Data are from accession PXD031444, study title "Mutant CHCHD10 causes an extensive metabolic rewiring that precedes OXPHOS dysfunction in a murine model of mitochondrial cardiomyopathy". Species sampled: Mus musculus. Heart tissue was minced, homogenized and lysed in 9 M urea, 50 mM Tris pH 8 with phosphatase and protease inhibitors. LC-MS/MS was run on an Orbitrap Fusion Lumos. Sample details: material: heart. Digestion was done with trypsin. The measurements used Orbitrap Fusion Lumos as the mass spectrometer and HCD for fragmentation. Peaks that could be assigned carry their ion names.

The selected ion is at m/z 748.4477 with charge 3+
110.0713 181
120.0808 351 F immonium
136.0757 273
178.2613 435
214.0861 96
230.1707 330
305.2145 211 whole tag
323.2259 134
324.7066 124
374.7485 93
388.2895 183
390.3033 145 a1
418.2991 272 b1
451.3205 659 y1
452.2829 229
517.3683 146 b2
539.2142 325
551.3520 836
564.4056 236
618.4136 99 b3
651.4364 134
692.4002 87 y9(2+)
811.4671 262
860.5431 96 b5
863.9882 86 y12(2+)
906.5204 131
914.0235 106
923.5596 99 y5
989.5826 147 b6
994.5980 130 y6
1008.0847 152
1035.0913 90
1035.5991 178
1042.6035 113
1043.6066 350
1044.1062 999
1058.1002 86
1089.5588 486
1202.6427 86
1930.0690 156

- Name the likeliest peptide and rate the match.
  [TMTpro]-LVTLEEFLASTQRK[TMTpro]
Conf.: high, 99%
Runners-up: n/a

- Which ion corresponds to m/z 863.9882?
  The signal at m/z 863.9882 corresponds to y12(2+), namely the last 12 residues (TLEEFLASTQRK), charge 2+.

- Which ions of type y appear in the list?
  y1, y5, y6, y9 and y12.

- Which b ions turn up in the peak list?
  b1, b2, b3, b5 and b6.

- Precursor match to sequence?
  The m/z calculates to 748.4467, so the error is +1.4 ppm.